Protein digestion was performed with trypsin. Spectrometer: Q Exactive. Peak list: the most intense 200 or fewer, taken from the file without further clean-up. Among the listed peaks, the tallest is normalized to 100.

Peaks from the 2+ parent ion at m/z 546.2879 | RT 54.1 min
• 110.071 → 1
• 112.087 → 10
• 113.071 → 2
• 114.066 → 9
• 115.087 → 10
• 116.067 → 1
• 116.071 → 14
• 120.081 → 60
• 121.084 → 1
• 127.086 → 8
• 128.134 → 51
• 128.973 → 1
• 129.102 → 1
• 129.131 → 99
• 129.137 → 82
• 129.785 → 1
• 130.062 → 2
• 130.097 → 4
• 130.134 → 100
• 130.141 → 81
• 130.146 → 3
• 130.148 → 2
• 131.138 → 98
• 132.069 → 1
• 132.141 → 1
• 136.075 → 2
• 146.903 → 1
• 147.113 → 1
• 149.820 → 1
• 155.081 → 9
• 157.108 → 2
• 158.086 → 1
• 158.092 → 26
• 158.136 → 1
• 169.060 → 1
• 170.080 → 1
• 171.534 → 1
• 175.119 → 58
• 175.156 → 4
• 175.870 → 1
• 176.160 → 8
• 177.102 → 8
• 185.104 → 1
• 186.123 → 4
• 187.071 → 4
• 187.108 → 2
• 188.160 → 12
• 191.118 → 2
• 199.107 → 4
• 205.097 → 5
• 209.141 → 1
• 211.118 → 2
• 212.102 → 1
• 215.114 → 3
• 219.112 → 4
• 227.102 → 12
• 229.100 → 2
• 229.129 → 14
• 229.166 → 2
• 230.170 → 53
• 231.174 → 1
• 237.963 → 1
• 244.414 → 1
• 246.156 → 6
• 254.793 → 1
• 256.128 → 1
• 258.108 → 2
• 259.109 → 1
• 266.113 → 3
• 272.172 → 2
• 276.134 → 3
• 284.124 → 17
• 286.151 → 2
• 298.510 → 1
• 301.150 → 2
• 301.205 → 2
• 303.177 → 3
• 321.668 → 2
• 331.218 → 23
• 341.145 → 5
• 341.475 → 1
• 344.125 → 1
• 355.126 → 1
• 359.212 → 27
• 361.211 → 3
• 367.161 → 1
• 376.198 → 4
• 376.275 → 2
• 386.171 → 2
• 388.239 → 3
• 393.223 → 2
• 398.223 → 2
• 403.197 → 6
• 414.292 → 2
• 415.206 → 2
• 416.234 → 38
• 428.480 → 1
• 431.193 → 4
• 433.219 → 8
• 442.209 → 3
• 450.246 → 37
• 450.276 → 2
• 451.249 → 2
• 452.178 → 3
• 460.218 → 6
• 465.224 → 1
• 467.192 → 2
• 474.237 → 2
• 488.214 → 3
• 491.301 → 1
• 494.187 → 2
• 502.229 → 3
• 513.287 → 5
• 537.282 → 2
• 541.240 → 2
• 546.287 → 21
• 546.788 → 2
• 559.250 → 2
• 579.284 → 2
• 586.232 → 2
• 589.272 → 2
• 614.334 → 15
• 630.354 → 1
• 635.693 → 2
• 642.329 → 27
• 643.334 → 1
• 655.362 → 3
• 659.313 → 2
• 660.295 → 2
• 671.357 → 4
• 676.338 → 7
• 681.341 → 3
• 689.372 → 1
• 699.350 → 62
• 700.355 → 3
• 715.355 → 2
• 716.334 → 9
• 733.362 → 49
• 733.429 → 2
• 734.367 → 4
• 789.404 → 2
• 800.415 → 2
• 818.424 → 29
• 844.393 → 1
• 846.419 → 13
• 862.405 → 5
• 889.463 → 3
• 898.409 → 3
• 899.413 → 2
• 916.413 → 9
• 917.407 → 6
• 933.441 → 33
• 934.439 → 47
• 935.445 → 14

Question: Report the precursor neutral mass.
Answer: Take the m/z, subtract 1.00728, multiply what remains by 2, and you get 1090.561 Da.

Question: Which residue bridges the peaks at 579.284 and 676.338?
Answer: Gap: 97.054 | Match: proline (P) | Residue mass: 97.053

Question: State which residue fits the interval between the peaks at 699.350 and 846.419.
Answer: Observed difference: 147.069. Matching residue: phenylalanine (F). Residue mass: 147.068.

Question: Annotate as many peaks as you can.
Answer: [(175.12, "y1 +R"), (246.16, "y2 +A"), (393.22, "y3 +F"), (450.25, "y4 +G"), (579.28, "y5 +E"), (676.34, "y6 +P"), (733.36, "y7 +G"), (359.21, "b1 +[TMT6plex]-E"), (416.23, "b2 +G"), (513.29, "b3 +P"), (642.33, "b4 +E"), (699.35, "b5 +G"), (846.42, "b6 +F"), (157.11, "y1-H2O"), (158.09, "y1-NH3"), (229.13, "y2-NH3"), (376.20, "y3-NH3"), (433.22, "y4-NH3"), (659.31, "y6-NH3"), (715.36, "y7-H2O"), (716.33, "y7-NH3"), (398.22, "b2-H2O"), (681.34, "b5-H2O"), (331.22, "a1"), (388.24, "a2"), (614.33, "a4"), (671.36, "a5"), (818.42, "a6"), (537.28, "parent-H2O²⁺"), (546.29, "parent²⁺"), (127.09, "int GP-CO"), (155.08, "int GP"), (169.06, "int EG-H2O"), (177.10, "int GF-CO"), (187.07, "int EG"), (191.12, "int FA-CO"), (199.11, "int PE-CO"), (205.10, "int GF"), (219.11, "int FA"), (227.10, "int PE"), (266.11, "int GPE-H2O"), (276.13, "int GFA"), (284.12, "int GPE"), (341.15, "int GPEG"), (431.19, "int PEGF"), (502.23, "int PEGFA"), (112.09, "R-NH3 immonium"), (120.08, "F immonium"), (230.17, "tag ion"), (128.13, "reporter"), (129.13, "reporter"), (129.14, "reporter"), (130.13, "reporter"), (130.14, "reporter"), (130.15, "reporter"), (130.15, "reporter"), (131.14, "reporter"), (121.08, "F immonium isotope"), (132.14, "reporter isotope"), (231.17, "tag ion isotope"), (451.25, "y4 isotope"), (546.79, "parent²⁺ isotope"), (643.33, "b4 isotope"), (700.36, "b5 isotope"), (734.37, "y7 isotope")]

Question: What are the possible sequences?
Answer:
#1 [TMT6plex]-EGPEGFAR [99%]